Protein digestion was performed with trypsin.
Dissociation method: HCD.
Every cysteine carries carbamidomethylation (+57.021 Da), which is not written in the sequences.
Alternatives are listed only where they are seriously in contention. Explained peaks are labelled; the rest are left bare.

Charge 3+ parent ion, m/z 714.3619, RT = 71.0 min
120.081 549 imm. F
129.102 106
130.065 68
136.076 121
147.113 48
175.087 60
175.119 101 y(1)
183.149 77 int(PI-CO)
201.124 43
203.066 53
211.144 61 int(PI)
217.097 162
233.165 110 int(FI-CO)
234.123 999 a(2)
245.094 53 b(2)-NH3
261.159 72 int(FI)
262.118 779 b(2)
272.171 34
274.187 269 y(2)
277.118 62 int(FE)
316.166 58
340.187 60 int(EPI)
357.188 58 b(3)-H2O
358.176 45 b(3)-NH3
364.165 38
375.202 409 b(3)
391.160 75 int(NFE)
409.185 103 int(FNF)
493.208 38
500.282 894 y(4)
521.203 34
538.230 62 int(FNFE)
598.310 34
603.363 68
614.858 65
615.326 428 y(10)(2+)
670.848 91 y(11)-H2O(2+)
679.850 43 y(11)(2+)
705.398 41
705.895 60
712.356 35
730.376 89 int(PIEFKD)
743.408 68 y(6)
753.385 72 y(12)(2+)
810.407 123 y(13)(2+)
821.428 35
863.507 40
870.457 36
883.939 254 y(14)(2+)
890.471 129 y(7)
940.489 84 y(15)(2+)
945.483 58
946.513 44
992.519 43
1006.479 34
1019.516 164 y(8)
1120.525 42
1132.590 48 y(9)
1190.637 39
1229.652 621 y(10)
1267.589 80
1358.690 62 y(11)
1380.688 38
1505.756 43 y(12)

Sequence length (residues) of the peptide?
17 residues long.

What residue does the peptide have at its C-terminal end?
Arginine (R)

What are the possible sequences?
NFIFNFEPIEFKDPEVR - confident, 99%

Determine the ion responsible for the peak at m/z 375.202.
mz=375.202; ion=b(3); description=the first 3 residues (NFI), charge 1+

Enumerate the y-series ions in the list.
y1, y2, y4, y6, y7, y8, y9, y10, y11, y12, y13, y14 and y15.

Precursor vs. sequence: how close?
Theoretical m/z = 714.3616, thus error = +0.4 ppm.

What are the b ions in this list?
b2 and b3.